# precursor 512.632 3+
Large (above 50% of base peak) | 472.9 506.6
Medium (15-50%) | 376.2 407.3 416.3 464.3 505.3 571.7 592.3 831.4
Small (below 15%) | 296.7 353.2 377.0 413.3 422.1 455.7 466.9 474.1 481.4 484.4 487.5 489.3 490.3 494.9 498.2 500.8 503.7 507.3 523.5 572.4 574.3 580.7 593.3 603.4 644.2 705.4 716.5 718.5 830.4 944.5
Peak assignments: [(296.7, "y3++"), (353.2, "y4++"), (376.2, "y1+"), (377.0, "y1+ iso1"), (407.3, "b5-H2O++"), (416.3, "b5++"), (464.3, "b6-H2O++ or b6-NH3++"), (472.9, "b6++"), (505.3, "y2+"), (506.6, "p-H2O+++"), (571.7, "b8-H2O++"), (574.3, "y3-H2O+"), (580.7, "b8++"), (592.3, "y3+"), (593.3, "y3+ iso1"), (603.4, "a3+"), (705.4, "y4+"), (718.5, "b4+"), (831.4, "b5+"), (944.5, "b6+")]
Sequences that fit:
- [TMT6plex]-SQWSLLSEK[TMT6plex], probability 0.99
PTMs: a TMT 6/10/11-plex tag on the N-terminus and a TMT 6/10/11-plex tag on K9; Molecular formula: C64[13C]8H116N14[15N]2O20; Calculated mass: 1534.8761 Da; Intensity explained: 79%; From protein: Histone-lysine N-methyltransferase NSD2 (NSD2, O96028); Protein positions: 489-497; Organism: Homo sapiens; Measured neutral mass: 1534.874 Da; Order not shown by the fragments: S1-S4

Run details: The specimen is from Homo sapiens. Experimental condition: fraction: 18. The digest was prepared with trypsin. Peptides were fragmented with CID and the spectra were recorded on Orbitrap Fusion Lumos. Fragment masses are of low resolution, good to about 0.5 m/z.